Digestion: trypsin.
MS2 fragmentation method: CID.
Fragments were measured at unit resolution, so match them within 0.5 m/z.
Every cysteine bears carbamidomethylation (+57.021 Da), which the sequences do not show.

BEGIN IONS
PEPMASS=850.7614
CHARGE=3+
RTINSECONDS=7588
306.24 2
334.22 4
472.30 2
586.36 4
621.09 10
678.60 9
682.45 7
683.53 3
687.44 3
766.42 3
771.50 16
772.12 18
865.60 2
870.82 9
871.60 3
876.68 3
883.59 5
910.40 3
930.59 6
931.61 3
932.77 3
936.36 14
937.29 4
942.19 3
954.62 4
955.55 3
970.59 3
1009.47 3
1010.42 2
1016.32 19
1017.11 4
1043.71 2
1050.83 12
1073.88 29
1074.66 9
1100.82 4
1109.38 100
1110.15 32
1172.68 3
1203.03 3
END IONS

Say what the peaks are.
mz,ion
586.36,y6
687.44,y7
970.59,y10
621.09,y12^2
678.60,y13^2
771.50,y14^2
870.82,y16^2
936.36,y17^2
1016.32,y18^2
1073.88,y19^2
1109.38,y20^2
334.22,b2
910.40,b7
1009.47,b8
472.30,y5-17
306.24,a2
1010.42,b8 iso1

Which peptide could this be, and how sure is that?
FWADCMVVWDNRGLLTPAVATK (firm)